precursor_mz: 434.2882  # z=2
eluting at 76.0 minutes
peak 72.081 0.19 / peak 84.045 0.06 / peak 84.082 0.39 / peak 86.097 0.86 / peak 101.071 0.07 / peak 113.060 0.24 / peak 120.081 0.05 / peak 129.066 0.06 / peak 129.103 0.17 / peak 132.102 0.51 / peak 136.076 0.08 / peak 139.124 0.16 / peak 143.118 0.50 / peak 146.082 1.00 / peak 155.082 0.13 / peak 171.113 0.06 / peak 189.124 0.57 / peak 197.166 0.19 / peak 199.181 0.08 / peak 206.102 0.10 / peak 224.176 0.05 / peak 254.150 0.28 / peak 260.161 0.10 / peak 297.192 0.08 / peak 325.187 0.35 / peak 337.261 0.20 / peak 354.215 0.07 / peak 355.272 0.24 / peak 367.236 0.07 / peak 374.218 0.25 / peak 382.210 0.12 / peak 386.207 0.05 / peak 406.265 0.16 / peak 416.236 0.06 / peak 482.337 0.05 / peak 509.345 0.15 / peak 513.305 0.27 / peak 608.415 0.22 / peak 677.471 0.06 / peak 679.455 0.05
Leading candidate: KLLPGVAGI - 0.99
Chemical formula: C41H74N10O10
Calculated monoisotopic mass: 866.5589 Da
Precursor mass error: +3.3 ppm
Matched intensity: 59%
Bond coverage: 5 of 8
Protein match: Lethal(3)malignant brain tumor-like protein 1 (L3MBTL1, Q9Y468)
Residues: 735-743
Organism: Homo sapiens
Neutral mass: 866.562 Da
Peaks accounted for:
86.097: imm L/I
189.124: y2
132.102: y1
84.082: imm K-17
325.187: internal-PGVA
254.150: internal-PGV
513.305: y6
355.272: b3
608.415: b6
337.261: b3-18
72.081: imm V
509.345: b5
155.082: internal-PG
382.210: internal-PGVAG
260.161: y3
367.236: internal-LPGV
101.071: internal-AG-28
129.066: internal-AG
171.113: y2-18
679.455: b7
224.176: b2-18

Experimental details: Source organism: Homo sapiens. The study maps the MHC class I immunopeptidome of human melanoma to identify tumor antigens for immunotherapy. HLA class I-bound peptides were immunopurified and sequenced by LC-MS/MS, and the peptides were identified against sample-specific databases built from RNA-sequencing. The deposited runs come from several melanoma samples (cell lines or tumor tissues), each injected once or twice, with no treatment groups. Sample details: extract: MHC class I immunoprecipitated peptides. Digestion enzyme: none used. Analysis was carried out on orbitrap.